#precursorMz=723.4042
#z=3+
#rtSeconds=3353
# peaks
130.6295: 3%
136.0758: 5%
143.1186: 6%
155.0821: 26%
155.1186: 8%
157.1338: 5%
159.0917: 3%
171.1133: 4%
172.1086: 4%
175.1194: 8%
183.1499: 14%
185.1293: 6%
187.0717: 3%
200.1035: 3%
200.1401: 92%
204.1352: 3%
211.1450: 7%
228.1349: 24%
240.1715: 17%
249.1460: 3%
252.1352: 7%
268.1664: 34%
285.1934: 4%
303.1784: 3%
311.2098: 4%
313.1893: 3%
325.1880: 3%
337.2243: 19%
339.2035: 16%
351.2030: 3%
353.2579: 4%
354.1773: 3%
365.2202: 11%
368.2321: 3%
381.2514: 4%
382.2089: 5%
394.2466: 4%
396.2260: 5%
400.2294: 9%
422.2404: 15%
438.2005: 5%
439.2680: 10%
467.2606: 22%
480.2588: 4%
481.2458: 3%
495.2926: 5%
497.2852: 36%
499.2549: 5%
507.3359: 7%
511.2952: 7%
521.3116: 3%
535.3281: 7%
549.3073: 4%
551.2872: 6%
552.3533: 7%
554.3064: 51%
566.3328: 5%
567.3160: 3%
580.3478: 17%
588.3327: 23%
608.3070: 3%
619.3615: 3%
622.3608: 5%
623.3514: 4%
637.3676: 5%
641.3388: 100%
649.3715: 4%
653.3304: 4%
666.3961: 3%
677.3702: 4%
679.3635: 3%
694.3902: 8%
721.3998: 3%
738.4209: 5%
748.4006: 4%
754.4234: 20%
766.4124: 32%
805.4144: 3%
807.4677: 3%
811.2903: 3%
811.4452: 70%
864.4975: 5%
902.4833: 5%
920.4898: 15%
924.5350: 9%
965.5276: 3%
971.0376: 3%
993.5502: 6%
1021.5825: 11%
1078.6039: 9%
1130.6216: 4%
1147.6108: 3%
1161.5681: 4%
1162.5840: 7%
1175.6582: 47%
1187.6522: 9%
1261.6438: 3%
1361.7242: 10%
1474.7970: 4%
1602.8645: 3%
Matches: {"[Carbamidomethyl]-GLPGIAGALGEPGPLGISGPPGAR": "65%"}
Peak identities: {"143.1186": "internal GI-CO", "155.0821": "internal PG", "157.1338": "internal IA-CO", "171.1133": "internal GI", "175.1194": "y1", "183.1499": "internal LP-CO", "185.1293": "internal IA", "187.0717": "internal GE", "200.1035": "internal AGA", "200.1401": "a2", "211.1450": "internal LP", "228.1349": "b2", "249.1460": "y5^2", "252.1352": "internal PGP", "268.1664": "internal LPG", "303.1784": "y3", "313.1893": "internal IAGA", "325.1880": "b3", "339.2035": "internal PGIA", "365.2202": "internal PGPL", "381.2514": "internal LPGI", "382.2089": "b4", "396.2260": "internal PGIAG", "400.2294": "y4", "422.2404": "internal PGPLG", "467.2606": "internal PGIAGA", "480.2588": "y5-NH3", "495.2926": "b5", "497.2852": "y5", "511.2952": "y11^2", "535.3281": "internal PGPLGI", "554.3064": "y6", "566.3328": "b6", "588.3327": "y13^2", "623.3514": "b7", "641.3388": "y7", "666.3961": "a8", "694.3902": "b8", "754.4234": "y8", "807.4677": "b9", "811.4452": "y9", "864.4975": "b10", "924.5350": "y10", "971.0376": "y22^2", "1021.5825": "y11", "1078.6039": "y12", "1147.6108": "b13", "1175.6582": "y13", "1361.7242": "y15", "1474.7970": "y16", "1602.8645": "y18"}

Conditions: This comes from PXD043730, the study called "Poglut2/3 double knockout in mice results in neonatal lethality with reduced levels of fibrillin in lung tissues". This one is from Mus musculus. The digesting enzyme was trypsin. MS/MS on Q Exactive, fragmentation by HCD.